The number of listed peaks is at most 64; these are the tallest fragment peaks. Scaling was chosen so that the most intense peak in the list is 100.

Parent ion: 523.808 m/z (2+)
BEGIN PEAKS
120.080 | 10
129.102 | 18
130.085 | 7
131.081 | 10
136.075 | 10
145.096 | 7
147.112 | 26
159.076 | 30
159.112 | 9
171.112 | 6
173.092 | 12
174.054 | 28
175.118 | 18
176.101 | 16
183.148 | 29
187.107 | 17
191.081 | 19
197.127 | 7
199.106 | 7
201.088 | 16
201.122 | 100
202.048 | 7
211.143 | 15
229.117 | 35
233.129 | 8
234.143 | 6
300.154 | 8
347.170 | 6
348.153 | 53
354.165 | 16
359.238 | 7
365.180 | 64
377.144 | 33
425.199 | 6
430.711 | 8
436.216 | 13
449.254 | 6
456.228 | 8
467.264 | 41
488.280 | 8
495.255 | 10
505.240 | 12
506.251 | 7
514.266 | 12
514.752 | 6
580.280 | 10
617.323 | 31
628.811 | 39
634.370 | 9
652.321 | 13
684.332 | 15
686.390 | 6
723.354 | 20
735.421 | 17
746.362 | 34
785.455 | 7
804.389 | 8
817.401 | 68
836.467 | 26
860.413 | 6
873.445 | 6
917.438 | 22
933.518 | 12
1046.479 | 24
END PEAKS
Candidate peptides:
1. LPTTSITVSK - 0.99
Chemical formula: C46H83N11O16 | Share of listed intensity explained: 18% | Cleavages seen: 6 of 9 | Protein's organism: Caenorhabditis elegans
Matched peaks:
467.264 → y9++
183.148 → a2
147.112 → y1
836.467 → y8
129.102 → y1-H2O
735.421 → y7
211.143 → b2
933.518 → y9
634.370 → y6
130.085 → y1-NH3
234.143 → y2

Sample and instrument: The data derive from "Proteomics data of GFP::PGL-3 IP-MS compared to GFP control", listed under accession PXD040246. The sample comes from Caenorhabditis elegans. Embryo extracts incubated with GFP-Trap beads, washed, boiled in SDS buffer, SDS-PAGE and in-gel digestion; nanoLC (C18, 73-min gradient) on Orbitrap Exploris 480 with FAIMS Pro (CV -45/-65), DDA, label-free quantification. The digest was prepared with trypsin. How were the spectra acquired? On Orbitrap Exploris 480, using HCD.